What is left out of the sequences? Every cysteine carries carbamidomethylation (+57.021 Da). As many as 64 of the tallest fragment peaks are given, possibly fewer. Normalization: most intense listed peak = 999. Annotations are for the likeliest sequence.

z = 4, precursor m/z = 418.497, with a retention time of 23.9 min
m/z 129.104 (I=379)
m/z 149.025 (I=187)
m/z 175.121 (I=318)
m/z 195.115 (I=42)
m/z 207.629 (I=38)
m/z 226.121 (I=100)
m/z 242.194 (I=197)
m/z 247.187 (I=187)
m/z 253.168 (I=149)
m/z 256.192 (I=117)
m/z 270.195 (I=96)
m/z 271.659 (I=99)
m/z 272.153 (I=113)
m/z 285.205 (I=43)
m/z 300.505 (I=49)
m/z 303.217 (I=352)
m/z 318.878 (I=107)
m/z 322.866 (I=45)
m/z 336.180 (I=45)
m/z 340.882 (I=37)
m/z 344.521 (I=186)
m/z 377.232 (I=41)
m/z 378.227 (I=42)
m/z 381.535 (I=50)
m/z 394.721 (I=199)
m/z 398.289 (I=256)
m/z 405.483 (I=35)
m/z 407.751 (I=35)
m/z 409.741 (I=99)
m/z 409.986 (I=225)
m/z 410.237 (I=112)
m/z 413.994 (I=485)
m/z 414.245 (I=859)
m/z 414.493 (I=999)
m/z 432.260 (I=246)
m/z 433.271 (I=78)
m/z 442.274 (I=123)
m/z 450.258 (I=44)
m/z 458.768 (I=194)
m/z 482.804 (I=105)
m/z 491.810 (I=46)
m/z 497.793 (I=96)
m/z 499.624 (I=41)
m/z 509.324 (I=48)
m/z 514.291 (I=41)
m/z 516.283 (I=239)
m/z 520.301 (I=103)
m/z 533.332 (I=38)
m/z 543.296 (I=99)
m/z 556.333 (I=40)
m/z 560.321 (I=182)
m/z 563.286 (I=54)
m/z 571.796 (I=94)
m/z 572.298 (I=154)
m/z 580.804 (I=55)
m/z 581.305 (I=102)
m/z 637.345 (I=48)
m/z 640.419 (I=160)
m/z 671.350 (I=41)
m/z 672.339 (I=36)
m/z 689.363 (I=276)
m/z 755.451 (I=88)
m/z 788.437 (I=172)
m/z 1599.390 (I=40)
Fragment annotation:
m/z 175.121: y1
m/z 303.217: y2
m/z 432.260: y3
m/z 560.321: y4
m/z 689.363: y5
m/z 788.437: y6
m/z 394.721: y6++
m/z 458.768: y7++
m/z 516.283: y8++
m/z 344.521: y8+++
m/z 580.804: y9++
m/z 637.345: y10++
m/z 270.195: b2
m/z 398.289: b3
m/z 256.192: b4++
m/z 640.419: b5
m/z 755.451: b6
m/z 378.227: b6++
m/z 442.274: b7++
m/z 491.810: b8++
m/z 556.333: b9++
m/z 499.624: b12+++
m/z 285.205: y2-H2O
m/z 207.629: y3-H2O++
m/z 543.296: y4-NH3
m/z 271.659: y4-H2O++
m/z 272.153: y4-NH3++
m/z 671.350: y5-H2O
m/z 672.339: y5-NH3
m/z 336.180: y5-H2O++
m/z 450.258: y7-NH3++
m/z 571.796: y9-H2O++
m/z 253.168: b2-NH3
m/z 247.187: b4-H2O++
m/z 433.271: b7-H2O++
m/z 482.804: b8-H2O++
m/z 413.994: parent-H2O++++
m/z 414.245: parent-NH3++++
m/z 414.493: parent-NH3++++ isotope
Match: IRKLEDKVEQEKR (0.99)
Molecular formula: C71H127N23O23
Theoretical neutral mass: 1669.9475 Da
Share of listed intensity explained: 74%
Backbone bonds with an ion: 11 of 12

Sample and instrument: The sample comes from Homo sapiens. Peptides were produced with trypsin as the protease. Peptide fragmentation: HCD.